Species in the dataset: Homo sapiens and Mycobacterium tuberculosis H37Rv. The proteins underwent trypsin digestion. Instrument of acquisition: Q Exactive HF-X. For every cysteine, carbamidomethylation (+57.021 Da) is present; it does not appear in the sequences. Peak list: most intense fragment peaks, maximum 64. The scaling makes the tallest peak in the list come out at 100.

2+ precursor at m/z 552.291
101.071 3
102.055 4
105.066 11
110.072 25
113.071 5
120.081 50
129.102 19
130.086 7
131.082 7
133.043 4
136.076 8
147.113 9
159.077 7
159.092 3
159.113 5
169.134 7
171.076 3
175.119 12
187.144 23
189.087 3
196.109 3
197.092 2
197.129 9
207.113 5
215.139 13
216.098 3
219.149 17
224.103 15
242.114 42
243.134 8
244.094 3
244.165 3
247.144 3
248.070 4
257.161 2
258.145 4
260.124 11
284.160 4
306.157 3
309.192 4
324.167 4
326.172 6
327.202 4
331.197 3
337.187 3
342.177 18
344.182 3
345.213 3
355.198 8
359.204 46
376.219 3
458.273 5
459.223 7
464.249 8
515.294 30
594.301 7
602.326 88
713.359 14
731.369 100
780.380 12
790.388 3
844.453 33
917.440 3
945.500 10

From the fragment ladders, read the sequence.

The precursor m/z of 552.291 at charge 2+ translates to a neutral mass of 1102.567 Da.

y series | from C-terminus | start H2O + H+ (19.018):
y1 175.119: +156.101 = R
y3 359.204: +184.085 = a gap that may be P + S (this step gives no order)
y4 458.273: +99.069 = V
y5 515.294: +57.021 = G
y6 602.326: +87.032 = S
y7 731.369: +129.043 = E
y8 844.453: +113.084 = L/I
y9 945.500: +101.047 = T
Taking the last y ion from MH+ leaves 158.07 = a gap that may be A + S, or G + T (this step gives no order)

b ladder from the N-terminus, baseline proton = 1.007:
b2 159.077: +158.070 = a gap that may be A + S, or G + T (this step gives no order)
b3 260.124: +101.047 = T

Sequence with mass gaps: <gap 158.070>TLESGV<gap 184.085>R. I and L are not distinguished.

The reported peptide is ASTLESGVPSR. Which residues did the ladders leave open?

158.070 Da is AS, whose residues add up to 158.069.
184.085 Da is PS, whose residues add up to 184.085.
Total: 1102.562 Da calculated, 1102.567 Da from the precursor.

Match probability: 0.99
What each peak is:
102.055 → immonium E
131.082 → a2
159.077 → b2
169.134 → internal VP-CO
171.076 → internal ST-H2O
175.119 → y1
187.144 → internal TL-CO
189.087 → internal ST
197.129 → internal VP
215.139 → internal TL
242.114 → b3-H2O
243.134 → internal LE
260.124 → b3
284.160 → internal VPS
326.172 → internal TLE-H2O
342.177 → y3-NH3
344.182 → internal TLE
355.198 → b4-H2O
359.204 → y3
458.273 → y4
464.249 → y9-H2O++
515.294 → y5
602.326 → y6
713.359 → y7-H2O
731.369 → y7
844.453 → y8
945.500 → y9